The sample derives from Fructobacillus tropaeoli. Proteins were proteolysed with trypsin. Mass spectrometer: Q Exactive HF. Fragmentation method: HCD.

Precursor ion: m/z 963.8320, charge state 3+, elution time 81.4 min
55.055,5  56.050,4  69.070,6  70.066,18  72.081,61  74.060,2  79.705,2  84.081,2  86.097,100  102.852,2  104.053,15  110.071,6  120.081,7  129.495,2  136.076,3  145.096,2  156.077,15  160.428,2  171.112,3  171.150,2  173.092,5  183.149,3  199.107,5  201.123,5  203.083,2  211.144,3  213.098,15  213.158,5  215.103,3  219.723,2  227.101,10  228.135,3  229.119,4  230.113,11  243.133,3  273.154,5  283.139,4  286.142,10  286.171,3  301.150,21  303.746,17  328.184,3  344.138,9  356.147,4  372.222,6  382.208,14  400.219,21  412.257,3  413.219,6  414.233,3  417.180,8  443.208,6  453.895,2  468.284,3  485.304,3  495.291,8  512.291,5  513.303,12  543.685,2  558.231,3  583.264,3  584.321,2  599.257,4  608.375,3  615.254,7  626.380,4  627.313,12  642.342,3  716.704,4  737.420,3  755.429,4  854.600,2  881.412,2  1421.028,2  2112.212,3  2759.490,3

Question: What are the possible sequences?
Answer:
1. TAGAVILEPIMAVDIVVPEENLGDVMGH - secure, 99%

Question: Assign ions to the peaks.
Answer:
ion	m/z
immonium P	70.066
immonium V	72.081
a1	74.060
immonium L/I	86.097
immonium M	104.053
immonium H	110.071
a2	145.096
y1	156.077
AV internal	171.112
b2	173.092
PI-28 internal	183.149
EP-28 internal	199.107
DI-28 internal	201.123
MA internal	203.083
PI internal	211.144
y2	213.098
VI internal	213.158
VD internal	215.103
EP internal	227.101
NL internal	228.135
DI internal	229.119
b3	230.113
LE internal	243.133
a4	273.154
b4-18	283.139
AVD internal	286.142
b4	301.150
VDI internal	328.184
y3	344.138
PEE internal	356.147
a5	372.222
b5-18	382.208
b5	400.219
PIMA internal	413.219
MAVD internal	417.180
y4	443.208
a6	485.304
b6-18	495.291
PIMAV internal	512.291
b6	513.303
y5	558.231
y11^2	599.257
b7-18	608.375
y6	615.254
b7	626.380
PIMAVD internal	627.313
b8-18	737.420
b8	755.429

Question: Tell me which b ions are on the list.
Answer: b2, b3, b4, b5, b6, b7 and b8.

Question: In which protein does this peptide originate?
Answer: Elongation factor G (fusA, A0A3F3HA15), residues 604 to 631.